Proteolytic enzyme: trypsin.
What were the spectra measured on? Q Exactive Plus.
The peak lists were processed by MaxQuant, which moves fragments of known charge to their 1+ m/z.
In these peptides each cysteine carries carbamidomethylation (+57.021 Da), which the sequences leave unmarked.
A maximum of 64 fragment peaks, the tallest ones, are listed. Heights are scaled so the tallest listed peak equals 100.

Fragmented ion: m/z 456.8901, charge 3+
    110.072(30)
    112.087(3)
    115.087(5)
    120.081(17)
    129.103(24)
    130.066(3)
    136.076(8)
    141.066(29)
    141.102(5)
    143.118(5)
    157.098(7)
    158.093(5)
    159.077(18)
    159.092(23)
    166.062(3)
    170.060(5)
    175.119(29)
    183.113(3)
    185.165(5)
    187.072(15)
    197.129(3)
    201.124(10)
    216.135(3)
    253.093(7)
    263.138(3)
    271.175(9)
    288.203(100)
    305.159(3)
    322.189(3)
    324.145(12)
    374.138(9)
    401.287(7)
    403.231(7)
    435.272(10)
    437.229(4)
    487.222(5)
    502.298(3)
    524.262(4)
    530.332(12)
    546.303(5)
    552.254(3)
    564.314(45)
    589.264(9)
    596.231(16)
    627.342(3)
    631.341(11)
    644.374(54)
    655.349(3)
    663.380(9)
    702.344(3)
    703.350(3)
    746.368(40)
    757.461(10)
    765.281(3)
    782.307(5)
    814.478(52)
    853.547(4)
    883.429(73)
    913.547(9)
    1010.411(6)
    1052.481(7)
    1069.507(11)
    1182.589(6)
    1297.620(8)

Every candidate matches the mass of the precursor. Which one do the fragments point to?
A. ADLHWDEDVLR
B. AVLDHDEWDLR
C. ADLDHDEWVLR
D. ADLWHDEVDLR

D, i.e. ADLWHDEVDLR. Number of matched b and y ions: 9 for A, 4 for B, 6 for C and 11 for D.

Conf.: near certain
Fragment annotation: 110.072 imm. H; 112.087 imm. R-NH3; 158.093 y1-NH3; 159.077 a2; 159.092 imm. W; 175.119 y1; 187.072 b2; 253.093 internal HD; 271.175 y2-NH3; 288.203 y2; 324.145 internal WH; 403.231 y3; 437.229 internal LWH; 502.298 y4; 552.254 internal DLWH; 631.341 y5; 746.368 y6; 883.429 y7; 1052.481 y8-NH3; 1069.507 y8; 1182.589 y9; 1297.620 y10